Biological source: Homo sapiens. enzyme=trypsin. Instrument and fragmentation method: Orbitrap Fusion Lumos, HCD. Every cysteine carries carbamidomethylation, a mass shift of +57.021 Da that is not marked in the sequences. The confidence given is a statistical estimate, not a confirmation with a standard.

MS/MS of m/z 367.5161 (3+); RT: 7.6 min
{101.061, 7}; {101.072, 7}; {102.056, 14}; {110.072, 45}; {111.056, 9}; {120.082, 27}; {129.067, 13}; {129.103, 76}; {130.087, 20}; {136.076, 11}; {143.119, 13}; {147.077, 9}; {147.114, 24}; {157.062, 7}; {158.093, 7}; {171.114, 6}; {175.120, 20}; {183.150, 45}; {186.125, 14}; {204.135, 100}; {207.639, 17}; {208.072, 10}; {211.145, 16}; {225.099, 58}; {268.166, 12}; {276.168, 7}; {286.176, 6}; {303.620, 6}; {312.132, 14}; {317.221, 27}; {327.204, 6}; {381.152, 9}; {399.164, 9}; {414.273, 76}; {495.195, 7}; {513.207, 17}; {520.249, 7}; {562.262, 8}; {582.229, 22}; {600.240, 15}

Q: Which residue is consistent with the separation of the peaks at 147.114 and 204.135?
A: Between the peaks lies a gap of 57.021, matching glycine (G), for which the residue mass is 57.021.

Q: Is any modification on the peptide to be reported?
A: No.

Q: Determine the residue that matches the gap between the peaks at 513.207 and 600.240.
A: Measured gap 87.033 versus residue mass 87.032: a match to serine (S).

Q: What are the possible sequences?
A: SHSSNSSPIGK, probability 0.99

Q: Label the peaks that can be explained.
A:
- 204.14: y2+
- 414.27: y4+
- 129.10: y1-H2O+
- 225.10: b2+
- 110.07: immonium H
- 183.15: internal-PI-CO
- 317.22: y3+
- 147.11: y1+
- 582.23: b6-H2O+
- 130.09: y1-NH3+
- 207.64: y4++
- 513.21: b5+
- 211.15: internal-PI
- 600.24: b6+
- 186.13: y2-H2O+
- 312.13: b3+
- 143.12: internal-IG-CO
- 268.17: internal-PIG
- 399.16: b4+
- 381.15: b4-H2O+
- 495.20: b5-H2O+
- 171.11: internal-IG

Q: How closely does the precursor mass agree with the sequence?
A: Theoretical m/z = 367.5159, thus error = +0.6 ppm.

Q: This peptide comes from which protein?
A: Telomere-associated protein RIF1 (RIF1, Q5UIP0), residues 2228 to 2238.